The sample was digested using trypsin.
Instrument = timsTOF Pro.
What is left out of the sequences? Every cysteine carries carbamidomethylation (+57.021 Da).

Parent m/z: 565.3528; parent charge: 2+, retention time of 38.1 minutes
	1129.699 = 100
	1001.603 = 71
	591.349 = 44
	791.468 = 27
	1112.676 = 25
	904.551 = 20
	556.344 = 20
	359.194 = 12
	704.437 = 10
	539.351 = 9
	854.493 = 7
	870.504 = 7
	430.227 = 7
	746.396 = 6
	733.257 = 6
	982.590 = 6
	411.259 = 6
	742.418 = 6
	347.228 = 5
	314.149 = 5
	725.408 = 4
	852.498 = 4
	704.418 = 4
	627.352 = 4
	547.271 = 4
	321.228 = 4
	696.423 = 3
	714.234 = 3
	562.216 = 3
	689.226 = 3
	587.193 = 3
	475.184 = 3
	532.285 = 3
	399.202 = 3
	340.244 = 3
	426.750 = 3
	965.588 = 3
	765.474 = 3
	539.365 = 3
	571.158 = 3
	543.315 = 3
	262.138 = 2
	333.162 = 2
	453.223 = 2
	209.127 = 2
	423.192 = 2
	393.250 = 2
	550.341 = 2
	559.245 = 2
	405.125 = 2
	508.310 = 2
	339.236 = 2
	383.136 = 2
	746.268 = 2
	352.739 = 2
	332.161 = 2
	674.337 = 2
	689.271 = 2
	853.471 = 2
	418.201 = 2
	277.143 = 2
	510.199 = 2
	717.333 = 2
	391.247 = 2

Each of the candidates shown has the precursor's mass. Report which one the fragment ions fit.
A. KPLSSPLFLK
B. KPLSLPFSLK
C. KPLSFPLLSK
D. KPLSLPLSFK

Candidate B, KPLSLPFSLK. Matched b and y fragment ions: 6 for A, 9 for B, 6 for C and 7 for D.

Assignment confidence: near certain
Labelled peaks: 209.127 is b2-NH3+, 314.149 is internal PFS-H2O, 321.228 is b3-H2O+, 332.161 is internal PFS, 339.236 is b3+, 347.228 is y3+, 411.259 is internal PLSL, 426.750 is b8-H2O++, 508.310 is internal PLSLP, 539.351 is b5+, 556.344 is precursor-H2O++, 591.349 is y5+, 704.437 is y6+, 765.474 is b7-H2O+, 791.468 is y7+, 852.498 is b8-H2O+, 853.471 is b8-NH3+, 870.504 is b8+, 904.551 is y8+, 965.588 is b9-H2O+, 1001.603 is y9+, 1129.699 is precursor+